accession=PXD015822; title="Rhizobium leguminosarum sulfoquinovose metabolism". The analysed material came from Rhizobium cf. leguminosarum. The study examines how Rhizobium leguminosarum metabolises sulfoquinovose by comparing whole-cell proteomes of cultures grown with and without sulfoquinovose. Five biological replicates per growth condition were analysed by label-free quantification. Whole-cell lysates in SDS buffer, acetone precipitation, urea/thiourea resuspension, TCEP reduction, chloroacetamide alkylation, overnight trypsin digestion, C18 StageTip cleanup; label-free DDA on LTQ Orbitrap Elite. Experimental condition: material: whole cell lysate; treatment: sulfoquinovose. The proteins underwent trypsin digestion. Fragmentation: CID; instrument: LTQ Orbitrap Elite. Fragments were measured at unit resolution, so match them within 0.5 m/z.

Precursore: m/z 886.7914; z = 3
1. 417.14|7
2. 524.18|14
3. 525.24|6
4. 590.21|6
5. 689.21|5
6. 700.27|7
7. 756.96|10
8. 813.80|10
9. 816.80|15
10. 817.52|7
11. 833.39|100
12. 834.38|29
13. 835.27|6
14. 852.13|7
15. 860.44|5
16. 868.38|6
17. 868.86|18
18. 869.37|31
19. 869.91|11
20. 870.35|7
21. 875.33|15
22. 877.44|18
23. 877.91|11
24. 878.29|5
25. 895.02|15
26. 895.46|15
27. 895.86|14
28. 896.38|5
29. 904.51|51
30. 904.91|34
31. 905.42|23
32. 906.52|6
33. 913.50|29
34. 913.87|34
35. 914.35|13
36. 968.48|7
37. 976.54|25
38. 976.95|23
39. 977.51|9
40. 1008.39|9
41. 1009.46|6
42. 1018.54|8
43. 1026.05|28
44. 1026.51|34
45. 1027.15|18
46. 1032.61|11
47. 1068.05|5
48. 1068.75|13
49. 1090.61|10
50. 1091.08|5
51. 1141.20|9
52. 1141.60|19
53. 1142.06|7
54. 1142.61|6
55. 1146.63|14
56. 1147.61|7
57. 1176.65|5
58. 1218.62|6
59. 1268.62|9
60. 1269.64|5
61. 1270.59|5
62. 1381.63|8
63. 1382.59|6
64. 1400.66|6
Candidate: ETM(ox)TEVYRPLYLNQAPLVFTTR
Est. probability: 0.99
Modifications: oxidation on M3
Formula: C120H188N30O36S
Theoretical neutral mass: 2657.3523 Da
Precursor error: +0.0 ppm
Matched intensity: 52%
Backbone bonds with an ion: 13 of 21
Order taken from the database: E1-M3, P9-Y11, P16-L17, F19-R22
Annotated peaks: {"y7": 833.39, "y8": 904.51, "b15²⁺": 913.87, "y7 iso1": 834.38, "y17²⁺": 1026.05, "y16²⁺": 976.54, "b14-H2O²⁺": 868.86, "y14²⁺": 816.80, "y15²⁺": 895.02, "y4": 524.18, "y10": 1146.63, "y9": 1032.61, "b14²⁺": 877.91, "b13²⁺": 813.80, "y18²⁺": 1090.61, "b12²⁺": 756.96, "y19²⁺": 1141.20, "b8-H2O": 1008.39, "b11-H2O": 1381.63, "b17²⁺": 1018.54, "y10 iso1": 1147.61, "y7²⁺": 417.14, "b11²⁺": 700.27, "b10-H2O": 1218.62, "b5-H2O": 590.21, "y4 iso1": 525.24, "b6-H2O": 689.21, "b18²⁺": 1068.05}